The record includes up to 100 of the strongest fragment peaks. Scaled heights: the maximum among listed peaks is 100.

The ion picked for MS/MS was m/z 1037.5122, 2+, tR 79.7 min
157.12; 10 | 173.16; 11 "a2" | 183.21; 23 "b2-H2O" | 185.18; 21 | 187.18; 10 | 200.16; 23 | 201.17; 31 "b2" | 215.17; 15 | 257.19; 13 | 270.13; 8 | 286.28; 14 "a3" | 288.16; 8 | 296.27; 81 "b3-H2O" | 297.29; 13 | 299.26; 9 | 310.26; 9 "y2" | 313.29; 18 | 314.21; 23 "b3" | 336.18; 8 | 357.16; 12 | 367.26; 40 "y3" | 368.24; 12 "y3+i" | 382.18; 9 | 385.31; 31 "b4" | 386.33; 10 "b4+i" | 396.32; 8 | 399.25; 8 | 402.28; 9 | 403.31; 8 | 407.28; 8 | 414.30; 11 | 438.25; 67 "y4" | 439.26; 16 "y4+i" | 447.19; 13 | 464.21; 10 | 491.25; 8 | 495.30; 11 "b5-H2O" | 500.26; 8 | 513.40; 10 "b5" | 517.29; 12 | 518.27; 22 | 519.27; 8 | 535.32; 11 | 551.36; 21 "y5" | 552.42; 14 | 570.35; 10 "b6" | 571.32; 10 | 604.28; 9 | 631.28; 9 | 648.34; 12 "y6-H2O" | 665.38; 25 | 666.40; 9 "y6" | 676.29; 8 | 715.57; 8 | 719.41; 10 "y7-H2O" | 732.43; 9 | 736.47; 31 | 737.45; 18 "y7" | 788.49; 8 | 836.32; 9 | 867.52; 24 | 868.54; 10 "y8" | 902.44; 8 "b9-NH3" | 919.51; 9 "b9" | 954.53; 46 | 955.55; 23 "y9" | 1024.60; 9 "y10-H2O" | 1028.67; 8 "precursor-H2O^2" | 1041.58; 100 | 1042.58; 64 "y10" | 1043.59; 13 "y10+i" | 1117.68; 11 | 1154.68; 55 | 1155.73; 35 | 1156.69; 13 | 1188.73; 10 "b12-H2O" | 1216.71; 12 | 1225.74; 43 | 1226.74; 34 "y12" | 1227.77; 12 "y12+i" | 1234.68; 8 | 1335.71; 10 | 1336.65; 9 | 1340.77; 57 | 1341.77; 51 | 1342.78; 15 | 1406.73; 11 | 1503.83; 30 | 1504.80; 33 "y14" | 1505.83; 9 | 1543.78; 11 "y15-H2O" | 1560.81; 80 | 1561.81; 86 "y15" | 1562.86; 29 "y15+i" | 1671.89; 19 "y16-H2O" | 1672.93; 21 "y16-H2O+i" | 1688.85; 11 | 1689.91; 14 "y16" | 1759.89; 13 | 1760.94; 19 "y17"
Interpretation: VTIAQGYDALSSMAN[Deamidated]IAGYK (tentative, 45%); or VTIAQGYDALSSMANIAGYK via the M+1 peak (doubtful, 15%)
Precursor neutral mass: 2073.010 Da

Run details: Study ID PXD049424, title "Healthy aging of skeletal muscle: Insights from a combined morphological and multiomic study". In terms of species, the sample is from Homo sapiens. The protease used was trypsin. Run on Orbitrap Fusion Lumos, fragmented with HCD. Low-resolution MS/MS; allow 0.5 m/z on fragment masses.